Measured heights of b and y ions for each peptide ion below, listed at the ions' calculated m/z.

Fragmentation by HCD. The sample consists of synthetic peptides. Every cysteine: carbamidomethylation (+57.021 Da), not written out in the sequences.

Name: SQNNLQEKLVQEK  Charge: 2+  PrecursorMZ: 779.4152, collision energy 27
1. 147.113, 23 <y1>
2. 216.098, 75 <b2>
3. 276.155, 62 <y2>
4. 404.214, 90 <y3>
5. 444.184, 33 <b4>
6. 503.282, 58 <y4>
7. 557.268, 54 <b5>
8. 614.848, 100 <y10^2+>
9. 616.366, 58 <y5>
10. 671.870, 79 <y11^2+>
11. 744.461, 52 <y6>
12. 873.504, 50 <y7>
13. 1001.563, 69 <y8>
14. 1055.548, 75 <b9>
15. 1154.616, 54 <b10>
16. 1228.690, 52 <y10>
17. 1282.675, 27 <b11>
18. 1342.733, 46 <y11>
19. 1411.718, 33 <b12>

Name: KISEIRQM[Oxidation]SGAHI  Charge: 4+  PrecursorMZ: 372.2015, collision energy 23
1. 132.102, 7 <y1>
2. 199.113, 2 <y4^2+>
3. 242.186, 4 <b2>
4. 269.161, 16 <y2>
5. 285.840, 2 <b7^3+>
6. 329.218, 4 <b3>
7. 334.852, 6 <b8^3+>
8. 340.198, 15 <y3>
9. 343.515, 2 <y9^3+>
10. 363.862, 2 <b9^3+>
11. 364.227, 14 <b6^2+>
12. 397.219, 46 <y4>
13. 428.256, 100 <b7^2+>
14. 458.227, 16 <y8^2+>
15. 458.261, 14 <b4>
16. 484.251, 28 <y5>
17. 501.774, 12 <b8^2+>
18. 514.769, 11 <y9^2+>

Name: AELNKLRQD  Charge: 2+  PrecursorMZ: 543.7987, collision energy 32
1. 201.087, 81 <b2>
2. 262.103, 6 <y2>
3. 314.171, 16 <b3>
4. 330.195, 7 <y5^2+>
5. 387.217, 26 <y6^2+>
6. 413.251, 8 <b7^2+>
7. 418.204, 34 <y3>
8. 443.759, 71 <y7^2+>
9. 477.280, 10 <b8^2+>
10. 508.280, 23 <y8^2+>
11. 531.289, 72 <y4>
12. 659.383, 59 <y5>
13. 669.393, 9 <b6>
14. 773.426, 100 <y6>
15. 825.494, 7 <b7>
16. 886.510, 70 <y7>

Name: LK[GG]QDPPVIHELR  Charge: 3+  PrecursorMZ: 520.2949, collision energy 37
1. 175.119, 20 <y1>
2. 277.656, 22 <y4^2+>
3. 288.203, 35 <y2>
4. 300.161, 3 <b4^2+>
5. 334.198, 8 <y5^2+>
6. 348.687, 3 <b5^2+>
7. 356.229, 11 <b2>
8. 383.732, 3 <y6^2+>
9. 397.214, 5 <b6^2+>
10. 417.246, 22 <y3>
11. 432.259, 45 <y7^2+>
12. 480.785, 100 <y8^2+>
13. 484.288, 6 <b3>
14. 554.305, 72 <y4>
15. 599.315, 28 <b4>
16. 667.389, 68 <y5>
17. 696.367, 17 <b5>
18. 766.457, 29 <y6>
19. 863.510, 61 <y7>
20. 892.489, 7 <b7>
21. 960.562, 35 <y8>
22. 1005.573, 1 <b8>
23. 1075.589, 3 <y9>

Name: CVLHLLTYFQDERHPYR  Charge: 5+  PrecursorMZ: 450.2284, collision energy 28
1. 175.119, 20 <y1>
2. 218.121, 56 <y3^2+>
3. 243.470, 2 <y5^3+>
4. 255.628, 6 <b4^2+>
5. 260.106, 11 <b2>
6. 286.484, 27 <y6^3+>
7. 338.182, 22 <y2>
8. 364.701, 9 <y5^2+>
9. 373.190, 3 <b3>
10. 416.535, 18 <y9^3+>
11. 419.236, 3 <b7^2+>
12. 429.222, 42 <y6^2+>
13. 435.235, 33 <y3>
14. 470.890, 14 <y10^3+>
15. 486.736, 41 <y7^2+>
16. 504.572, 18 <y11^3+>
17. 510.249, 27 <b4>
18. 550.765, 69 <y8^2+>
19. 572.294, 8 <y4>
20. 623.333, 12 <b5>
21. 624.299, 100 <y9^2+>
22. 625.648, 3 <y14^3+>
23. 705.831, 46 <y10^2+>
24. 736.417, 9 <b6>
25. 756.355, 38 <y11^2+>
26. 812.897, 7 <y12^2+>
27. 837.465, 9 <b7>
28. 869.439, 3 <y13^2+>

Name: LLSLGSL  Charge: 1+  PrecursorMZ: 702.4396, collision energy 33
1. 132.102, 15 <y1>
2. 219.134, 36 <y2>
3. 227.175, 67 <b2>
4. 276.155, 36 <y3>
5. 314.207, 100 <b3>
6. 389.239, 20 <y4>
7. 476.271, 17 <y5>
8. 484.313, 8 <b5>
9. 571.345, 9 <b6>

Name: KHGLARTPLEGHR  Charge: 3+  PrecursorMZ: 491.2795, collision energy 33
1. 175.119, 18 <y1>
2. 266.161, 5 <b2>
3. 354.693, 1 <y6^2+>
4. 369.199, 6 <y3>
5. 483.267, 2 <y8^2+>
6. 498.242, 2 <y4>
7. 518.786, 4 <y9^2+>
8. 575.328, 8 <y10^2+>
9. 603.839, 100 <y11^2+>
10. 672.368, 58 <y12^2+>
11. 708.379, 4 <y6>
12. 809.426, 2 <y7>

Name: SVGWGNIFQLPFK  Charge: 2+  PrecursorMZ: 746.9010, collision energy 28
1. 147.113, 8 <y1>
2. 187.108, 23 <b2>
3. 244.129, 8 <b3>
4. 294.181, 6 <y2>
5. 391.234, 80 <y3>
6. 430.208, 10 <b4>
7. 487.230, 6 <b5>
8. 504.318, 25 <y4>
9. 532.300, 1 <y9^2+>
10. 601.273, 2 <b6>
11. 625.340, 9 <y10^2+>
12. 632.377, 17 <y5>
13. 653.851, 10 <y11^2+>
14. 703.385, 3 <y12^2+>
15. 714.357, 8 <b7>
16. 779.445, 71 <y6>
17. 892.529, 21 <y7>
18. 989.484, 3 <b9>
19. 1006.572, 23 <y8>
20. 1063.594, 100 <y9>
21. 1102.568, 5 <b10>
22. 1249.673, 8 <y10>
23. 1306.694, 46 <y11>

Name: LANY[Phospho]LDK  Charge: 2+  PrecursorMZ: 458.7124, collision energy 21
1. 147.113, 4 <y1>
2. 185.128, 39 <b2>
3. 262.140, 5 <y2>
4. 299.171, 2 <b3>
5. 366.652, 4 <y5^2+>
6. 375.224, 5 <y3>
7. 402.170, 6 <y6^2+>
8. 542.201, 5 <b4>
9. 618.253, 8 <y4>
10. 655.285, 2 <b5>
11. 732.296, 100 <y5>
12. 770.312, 6 <b6>
13. 803.333, 64 <y6>

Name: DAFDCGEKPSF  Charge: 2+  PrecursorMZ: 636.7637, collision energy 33
1. 166.086, 37 <y1>
2. 187.071, 88 <b2>
3. 253.118, 26 <y2>
4. 334.140, 28 <b3>
5. 350.171, 100 <y3>
6. 412.684, 24 <y7^2+>
7. 449.167, 18 <b4>
8. 470.197, 3 <y8^2+>
9. 478.266, 56 <y4>
10. 543.732, 8 <y9^2+>
11. 607.309, 8 <y5>
12. 609.197, 15 <b5>
13. 664.330, 42 <y6>
14. 666.219, 2 <b6>
15. 795.261, 4 <b7>
16. 824.361, 44 <y7>
17. 923.356, 1 <b8>
18. 939.388, 47 <y8>
19. 1086.456, 11 <y9>

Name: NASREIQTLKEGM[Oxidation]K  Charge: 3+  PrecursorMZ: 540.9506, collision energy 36
1. 147.113, 44 <y1>
2. 186.087, 40 <b2>
3. 279.635, 14 <b5^2+>
4. 294.148, 12 <y2>
5. 304.657, 13 <y5^2+>
6. 336.177, 8 <b6^2+>
7. 351.170, 46 <y3>
8. 361.199, 11 <y6^2+>
9. 400.206, 12 <b7^2+>
10. 411.723, 7 <y7^2+>
11. 429.220, 10 <b4>
12. 450.730, 14 <b8^2+>
13. 475.752, 3 <y8^2+>
14. 480.212, 73 <y4>
15. 558.263, 80 <b5>
16. 608.307, 96 <y5>
17. 635.841, 14 <b11^2+>
18. 664.352, 16 <b12^2+>
19. 671.347, 100 <b6>
20. 718.382, 40 <y12^2+>
21. 721.391, 36 <y6>
22. 737.870, 3 <b13^2+>
23. 753.901, 27 <y13^2+>
24. 799.406, 56 <b7>
25. 822.439, 42 <y7>
26. 900.453, 48 <b8>
27. 950.498, 8 <y8>
28. 1013.537, 32 <b9>

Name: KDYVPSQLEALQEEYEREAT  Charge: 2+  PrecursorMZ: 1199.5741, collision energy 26
1. 244.129, 30 <b2>
2. 407.193, 11 <b3>
3. 476.246, 10 <y4>
4. 506.261, 100 <b4>
5. 603.314, 3 <b5>
6. 605.289, 4 <y5>
7. 690.346, 3 <b6>
8. 768.352, 10 <y6>
9. 818.404, 9 <b7>
10. 897.395, 7 <y7>
11. 931.488, 11 <b8>
12. 946.947, 34 <y16^2+>
13. 996.481, 6 <y17^2+>
14. 1026.438, 8 <y8>
15. 1040.005, 5 <b17^2+>
16. 1060.531, 10 <b9>
17. 1078.013, 11 <y18^2+>
18. 1104.526, 14 <b18^2+>
19. 1131.568, 7 <b10>
20. 1135.527, 7 <y19^2+>
21. 1140.045, 36 <b19^2+>
22. 1154.496, 10 <y9>
23. 1244.652, 6 <b11>
24. 1267.580, 7 <y10>
25. 1338.617, 6 <y11>
26. 1372.711, 2 <b12>
27. 1467.660, 5 <y12>